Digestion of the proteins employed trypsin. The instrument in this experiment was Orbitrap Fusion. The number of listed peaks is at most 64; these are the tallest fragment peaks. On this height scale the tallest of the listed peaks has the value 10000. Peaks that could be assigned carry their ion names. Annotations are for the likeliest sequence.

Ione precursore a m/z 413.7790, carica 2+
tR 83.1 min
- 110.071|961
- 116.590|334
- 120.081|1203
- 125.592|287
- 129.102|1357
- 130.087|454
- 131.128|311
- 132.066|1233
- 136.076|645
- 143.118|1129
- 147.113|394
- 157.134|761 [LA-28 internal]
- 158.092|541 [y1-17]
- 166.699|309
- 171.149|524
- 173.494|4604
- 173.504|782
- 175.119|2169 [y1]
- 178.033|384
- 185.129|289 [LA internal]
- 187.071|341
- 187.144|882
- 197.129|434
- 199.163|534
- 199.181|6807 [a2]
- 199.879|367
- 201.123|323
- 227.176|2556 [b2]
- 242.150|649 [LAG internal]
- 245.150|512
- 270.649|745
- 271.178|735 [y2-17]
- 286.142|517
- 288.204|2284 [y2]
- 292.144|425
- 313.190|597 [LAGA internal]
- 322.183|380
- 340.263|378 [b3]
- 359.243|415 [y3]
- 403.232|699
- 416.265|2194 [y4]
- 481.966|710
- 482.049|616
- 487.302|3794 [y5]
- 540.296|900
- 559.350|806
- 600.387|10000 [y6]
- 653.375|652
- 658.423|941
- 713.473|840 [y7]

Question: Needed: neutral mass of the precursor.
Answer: Evaluating 2 × (m/z − 1.00728) gives 825.543 Da.

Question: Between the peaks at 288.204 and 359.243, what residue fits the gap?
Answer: The spacing comes out at 71.039. That corresponds to alanine (A), residue mass 71.037.

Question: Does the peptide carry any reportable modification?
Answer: None.

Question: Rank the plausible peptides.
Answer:
  LILAGALR (very strong, 99%)

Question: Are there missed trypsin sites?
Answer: None were missed.